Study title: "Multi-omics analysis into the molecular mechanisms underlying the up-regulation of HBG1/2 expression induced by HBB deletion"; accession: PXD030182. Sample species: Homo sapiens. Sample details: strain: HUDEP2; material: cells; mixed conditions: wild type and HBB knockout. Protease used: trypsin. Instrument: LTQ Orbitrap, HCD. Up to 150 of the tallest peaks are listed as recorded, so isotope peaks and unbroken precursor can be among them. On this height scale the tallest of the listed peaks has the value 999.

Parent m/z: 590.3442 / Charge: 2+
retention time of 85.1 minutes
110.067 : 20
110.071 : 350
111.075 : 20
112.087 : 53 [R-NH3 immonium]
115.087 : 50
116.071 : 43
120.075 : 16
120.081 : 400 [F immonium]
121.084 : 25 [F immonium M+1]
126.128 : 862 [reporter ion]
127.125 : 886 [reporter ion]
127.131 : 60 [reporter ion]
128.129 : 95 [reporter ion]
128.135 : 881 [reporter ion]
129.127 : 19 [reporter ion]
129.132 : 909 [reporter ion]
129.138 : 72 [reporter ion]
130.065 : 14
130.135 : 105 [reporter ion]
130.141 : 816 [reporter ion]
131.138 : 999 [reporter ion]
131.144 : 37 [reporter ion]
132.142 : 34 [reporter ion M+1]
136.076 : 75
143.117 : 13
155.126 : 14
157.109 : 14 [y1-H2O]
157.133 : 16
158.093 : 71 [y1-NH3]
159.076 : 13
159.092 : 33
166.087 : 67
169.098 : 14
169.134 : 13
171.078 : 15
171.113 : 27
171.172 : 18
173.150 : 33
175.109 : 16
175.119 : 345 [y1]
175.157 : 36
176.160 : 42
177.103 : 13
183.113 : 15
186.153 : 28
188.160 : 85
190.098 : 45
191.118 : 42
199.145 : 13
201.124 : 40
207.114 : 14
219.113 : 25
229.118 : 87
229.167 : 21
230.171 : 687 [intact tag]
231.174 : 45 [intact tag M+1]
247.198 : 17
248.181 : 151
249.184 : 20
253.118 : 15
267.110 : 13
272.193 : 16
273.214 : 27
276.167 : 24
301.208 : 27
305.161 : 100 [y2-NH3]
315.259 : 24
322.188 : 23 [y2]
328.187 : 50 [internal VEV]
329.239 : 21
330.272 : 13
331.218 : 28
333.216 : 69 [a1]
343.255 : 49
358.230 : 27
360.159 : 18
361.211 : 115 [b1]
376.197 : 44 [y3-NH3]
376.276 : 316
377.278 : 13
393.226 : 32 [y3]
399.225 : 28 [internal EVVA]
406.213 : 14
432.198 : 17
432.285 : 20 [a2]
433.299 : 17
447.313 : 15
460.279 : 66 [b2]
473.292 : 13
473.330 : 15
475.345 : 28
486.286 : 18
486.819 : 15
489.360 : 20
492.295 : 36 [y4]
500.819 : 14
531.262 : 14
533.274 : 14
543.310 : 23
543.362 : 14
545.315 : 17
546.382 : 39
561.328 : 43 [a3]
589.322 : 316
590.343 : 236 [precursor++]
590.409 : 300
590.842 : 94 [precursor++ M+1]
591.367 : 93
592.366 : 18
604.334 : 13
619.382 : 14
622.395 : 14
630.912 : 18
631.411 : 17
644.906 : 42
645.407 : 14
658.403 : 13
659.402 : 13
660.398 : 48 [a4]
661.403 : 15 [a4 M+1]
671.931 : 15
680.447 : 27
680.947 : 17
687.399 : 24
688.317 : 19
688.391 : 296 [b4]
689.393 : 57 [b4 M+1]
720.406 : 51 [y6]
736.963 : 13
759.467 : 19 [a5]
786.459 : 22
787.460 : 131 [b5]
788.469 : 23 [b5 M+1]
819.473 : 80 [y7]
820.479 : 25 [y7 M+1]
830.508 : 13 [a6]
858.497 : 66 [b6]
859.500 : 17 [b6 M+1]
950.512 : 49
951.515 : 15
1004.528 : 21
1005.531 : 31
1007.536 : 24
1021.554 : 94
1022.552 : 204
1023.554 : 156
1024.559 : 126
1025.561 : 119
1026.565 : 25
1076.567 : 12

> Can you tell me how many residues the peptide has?
8 residues long.

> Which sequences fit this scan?
[TMT6plex]-MVEVVAFR (very high)

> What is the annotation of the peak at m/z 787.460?
The peak at m/z 787.460 comes from b5, that is, the first 5 residues (MVEVV), charge 1+.